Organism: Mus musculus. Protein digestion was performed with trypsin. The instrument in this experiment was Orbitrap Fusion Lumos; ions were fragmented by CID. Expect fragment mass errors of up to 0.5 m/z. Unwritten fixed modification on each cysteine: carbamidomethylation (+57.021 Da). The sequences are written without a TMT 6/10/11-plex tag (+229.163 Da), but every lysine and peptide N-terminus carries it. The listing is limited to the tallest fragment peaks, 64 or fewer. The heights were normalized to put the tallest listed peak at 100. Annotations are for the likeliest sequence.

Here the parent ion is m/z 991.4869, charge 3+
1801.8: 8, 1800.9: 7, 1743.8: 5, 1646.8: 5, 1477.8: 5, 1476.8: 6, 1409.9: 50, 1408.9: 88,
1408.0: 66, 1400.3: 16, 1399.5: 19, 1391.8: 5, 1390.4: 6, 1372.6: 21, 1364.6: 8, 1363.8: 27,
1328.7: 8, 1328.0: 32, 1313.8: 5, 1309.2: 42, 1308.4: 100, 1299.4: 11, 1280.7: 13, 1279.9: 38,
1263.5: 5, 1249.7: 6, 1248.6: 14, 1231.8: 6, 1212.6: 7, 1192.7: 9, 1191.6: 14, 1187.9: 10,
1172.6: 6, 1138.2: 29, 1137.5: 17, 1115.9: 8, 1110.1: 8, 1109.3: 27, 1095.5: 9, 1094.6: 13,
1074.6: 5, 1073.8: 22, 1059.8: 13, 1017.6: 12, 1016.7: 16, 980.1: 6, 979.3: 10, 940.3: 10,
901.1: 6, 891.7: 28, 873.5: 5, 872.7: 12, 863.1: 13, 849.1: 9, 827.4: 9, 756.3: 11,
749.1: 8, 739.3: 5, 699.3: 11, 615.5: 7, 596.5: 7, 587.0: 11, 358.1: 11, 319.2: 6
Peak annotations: 1308.4 (y(29)^2+), 1279.9 (y(28)^2+), 1328.0 (b(27)^2+), 891.7 (b(17)^2+), 1109.3 (b(22)^2+), 1073.8 (b(21)^2+), 1399.5 (b(29)^2+), 1137.5 (b(23)^2+), 1016.7 (b(9) or b(20)^2+), 1248.6 (y(14)), 1191.6 (y(13)), 863.1 (b(16)^2+), 1094.6 (y(12)), 872.7 (y(19)^2+ or y(29)^3+), 1299.4 (y(29)-H2O^2+), 756.3 (y(8)), 587.0 (b(10)^2+), 699.3 (y(7)), 358.1 (b(1)), 1187.9 (y(26)^2+), 940.3 (y(10) or b(18)^2+), 1095.5 (y(12) 13C), 827.4 (y(9)), 1192.7 (y(13) 13C), 1801.8 (y(20) 13C), 1115.9 (y(24)^2+), 596.5 (y(13)^2+), 1800.9 (y(20)), 615.5 (b(11)^2+), 1212.6 (b(11)-NH3), 1249.7 (y(14) 13C), 319.2 (y(3)), 1172.6 (b(10)), 901.1 (y(20)^2+), 1646.8 (y(18)), 739.3 (y(8)-NH3), 1263.5 (b(26)^2+), 1743.8 (y(19))
Best match: QGPSGSSGERGPPGPM(+15.99)GPPGLAGPPGESGR
Conf.: 98%
Modified residues: oxidation on M16 | Molecular formula: C121[13C]4H199N38[15N]O43S | Theoretical neutral mass: 2971.4409 Da | Matched intensity: 54% | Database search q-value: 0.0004 | Protein match: Collagen alpha-1(I) chain (Col1a1, P11087) | Position in protein: 974-1003